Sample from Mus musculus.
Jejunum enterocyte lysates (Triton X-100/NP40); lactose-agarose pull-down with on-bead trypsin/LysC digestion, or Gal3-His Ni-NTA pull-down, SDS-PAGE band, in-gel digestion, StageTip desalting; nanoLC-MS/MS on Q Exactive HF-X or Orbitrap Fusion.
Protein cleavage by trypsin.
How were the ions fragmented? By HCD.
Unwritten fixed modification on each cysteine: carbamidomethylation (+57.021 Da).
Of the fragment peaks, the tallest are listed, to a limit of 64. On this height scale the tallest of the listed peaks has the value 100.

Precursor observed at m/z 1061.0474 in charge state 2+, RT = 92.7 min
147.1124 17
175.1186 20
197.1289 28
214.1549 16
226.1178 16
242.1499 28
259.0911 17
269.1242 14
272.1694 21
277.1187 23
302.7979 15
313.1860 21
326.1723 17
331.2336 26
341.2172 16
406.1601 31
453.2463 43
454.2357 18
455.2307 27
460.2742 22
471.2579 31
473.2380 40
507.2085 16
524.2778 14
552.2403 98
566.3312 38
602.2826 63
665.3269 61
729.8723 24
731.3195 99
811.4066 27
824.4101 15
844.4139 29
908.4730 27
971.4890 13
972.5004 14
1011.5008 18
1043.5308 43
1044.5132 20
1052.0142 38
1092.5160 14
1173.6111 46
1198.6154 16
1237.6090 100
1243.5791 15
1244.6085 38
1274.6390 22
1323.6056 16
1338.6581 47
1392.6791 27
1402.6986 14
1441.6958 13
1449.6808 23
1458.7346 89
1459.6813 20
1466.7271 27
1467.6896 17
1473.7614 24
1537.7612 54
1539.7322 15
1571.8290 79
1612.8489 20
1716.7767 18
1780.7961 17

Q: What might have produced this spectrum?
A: ALQGTIAQTPETVM(ox)QFLEK
Estimated probability: 99%

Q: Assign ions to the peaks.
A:
y10 1237.6090
y13 1537.7612
y11 1338.6581
y10-CH4SO 1173.6111
b5-H2O 453.2463
b6-H2O 566.3312
b5 471.2579
y6 811.4066
y12 1466.7271
y13-CH4SO 1473.7614
y12-NH3 1449.6808
b3 313.1860
y8 1011.5008
b5-NH3 454.2357
y1 147.1124

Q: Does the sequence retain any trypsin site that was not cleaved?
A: None were missed.

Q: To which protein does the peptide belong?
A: Mitochondrial intermediate peptidase (Mipep, A6H611), residues 303 to 321.

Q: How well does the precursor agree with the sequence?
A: The mass error is -1.0 ppm, as the calculated m/z is 1061.0485.